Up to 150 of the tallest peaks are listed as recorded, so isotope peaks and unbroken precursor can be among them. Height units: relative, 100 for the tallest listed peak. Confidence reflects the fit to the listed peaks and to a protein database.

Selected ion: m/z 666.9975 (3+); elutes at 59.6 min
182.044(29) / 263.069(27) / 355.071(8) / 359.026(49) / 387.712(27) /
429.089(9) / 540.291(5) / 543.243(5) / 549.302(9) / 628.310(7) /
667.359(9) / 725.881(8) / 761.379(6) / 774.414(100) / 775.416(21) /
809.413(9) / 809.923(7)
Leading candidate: DM[Oxidation]FGQK[GG]QFLPQSAMLK
Match confidence: 0.60
Neutral mass: 1997.971 Da
Marked peaks:
- 549.302: y_5
- 774.414: y_7 +PQ
- 387.712: y_7++
- 263.069: b_2 +DM[Oxidation]
- 628.310: int. PQSAML
- 775.416: y_7 M+1

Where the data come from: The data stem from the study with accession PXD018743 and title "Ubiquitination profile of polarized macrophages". The material is from Mus musculus. Sample details: material: macrophages; treatment: vehicle (PBS); extract: K-ε-GG ubiquitin remnant peptide enrichment. The proteins were cleaved with trypsin. MS/MS on Q Exactive, fragmentation by HCD.